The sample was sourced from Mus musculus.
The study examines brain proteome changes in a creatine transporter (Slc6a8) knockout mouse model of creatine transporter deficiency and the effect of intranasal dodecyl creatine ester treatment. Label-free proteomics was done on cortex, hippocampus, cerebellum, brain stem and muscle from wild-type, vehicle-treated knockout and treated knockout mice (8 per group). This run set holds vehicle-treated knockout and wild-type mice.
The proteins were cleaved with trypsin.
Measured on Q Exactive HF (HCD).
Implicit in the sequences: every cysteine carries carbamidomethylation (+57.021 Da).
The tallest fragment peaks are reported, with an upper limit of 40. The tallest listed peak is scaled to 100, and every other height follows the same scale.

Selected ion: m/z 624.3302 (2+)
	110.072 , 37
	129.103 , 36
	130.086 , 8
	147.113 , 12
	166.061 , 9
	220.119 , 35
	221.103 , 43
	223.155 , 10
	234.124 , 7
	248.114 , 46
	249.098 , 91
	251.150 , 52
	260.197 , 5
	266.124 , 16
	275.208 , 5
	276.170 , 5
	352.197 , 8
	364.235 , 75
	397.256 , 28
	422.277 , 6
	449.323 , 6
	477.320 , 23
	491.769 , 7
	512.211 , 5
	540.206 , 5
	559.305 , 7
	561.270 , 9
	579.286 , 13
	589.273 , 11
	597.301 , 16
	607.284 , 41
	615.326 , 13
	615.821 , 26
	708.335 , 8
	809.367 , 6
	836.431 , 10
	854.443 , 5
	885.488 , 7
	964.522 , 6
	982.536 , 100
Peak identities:
| m/z | ion |
|---|---|
| 147.113 | y1 +K |
| 275.208 | y2 +K |
| 422.277 | y3 +F |
| 885.488 | y7 |
| 982.536 | y8 +P |
| 491.769 | y8++ |
| 266.124 | b2 +QH |
| 129.103 | y1-H2O |
| 130.086 | y1-NH3 |
| 964.522 | y8-H2O |
| 248.114 | b2-H2O |
| 249.098 | b2-NH3 |
| 809.367 | b7-NH3 |
| 615.326 | prec-H2O++ |
| 615.821 | prec-NH3++ |
| 276.170 | internal FK |
| 561.270 | internal PSTFQ |
| 708.335 | internal PSTFQF |
| 110.072 | imm. H |
Call: QHPSTFQFKK
Conf.: 99%
Modifications: none | Cleavages seen: 5 of 9 | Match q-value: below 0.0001 | Observed mass: 1246.646 Da